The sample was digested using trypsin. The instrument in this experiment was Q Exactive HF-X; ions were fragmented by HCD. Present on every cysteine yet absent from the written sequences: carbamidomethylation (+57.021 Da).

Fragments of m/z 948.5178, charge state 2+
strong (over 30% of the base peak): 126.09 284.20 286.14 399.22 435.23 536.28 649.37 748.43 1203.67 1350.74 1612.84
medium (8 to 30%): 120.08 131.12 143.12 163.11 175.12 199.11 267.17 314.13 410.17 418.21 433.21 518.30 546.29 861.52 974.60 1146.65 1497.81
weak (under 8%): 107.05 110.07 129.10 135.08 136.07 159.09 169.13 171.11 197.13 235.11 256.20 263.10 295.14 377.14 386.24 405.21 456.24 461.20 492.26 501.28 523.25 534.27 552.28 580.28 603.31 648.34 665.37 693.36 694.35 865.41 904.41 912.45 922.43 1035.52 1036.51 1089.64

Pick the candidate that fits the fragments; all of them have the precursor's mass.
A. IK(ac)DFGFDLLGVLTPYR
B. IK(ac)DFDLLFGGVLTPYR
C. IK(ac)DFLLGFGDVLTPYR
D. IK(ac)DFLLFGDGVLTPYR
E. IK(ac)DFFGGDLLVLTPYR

Which one? E, IK(ac)DFFGGDLLVLTPYR. Looking at matched b and y ions, we get 14 for A, 11 for B, 11 for C, 11 for D and 19 for E.

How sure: 99%
Labelled peaks: 120.08: immonium F; 126.09: immonium K(ac)-NH3; 136.07: immonium Y; 143.12: immonium K(ac); 171.11: TP-CO internal; 175.12: y1; 199.11: TP internal; 235.11: DF-CO internal; 256.20: a2; 263.10: DF internal; 267.17: b2-NH3; 284.20: b2; 286.14: K(ac)D internal; 295.14: FF internal; 377.14: FGGD internal; 399.22: b3; 410.17: DFF internal; 418.21: y3-NH3; 433.21: K(ac)DF internal; 435.23: y3; 518.30: a4; 536.28: y4; 546.29: b4; 580.28: K(ac)DFF internal; 649.37: y5; 665.37: a5; 693.36: b5; 748.43: y6; 861.52: y7; 904.41: b8-H2O; 922.43: b8; 974.60: y8; 1035.52: b9; 1089.64: y9; 1146.65: y10; 1203.67: y11; 1350.74: y12; 1497.81: y13; 1612.84: y14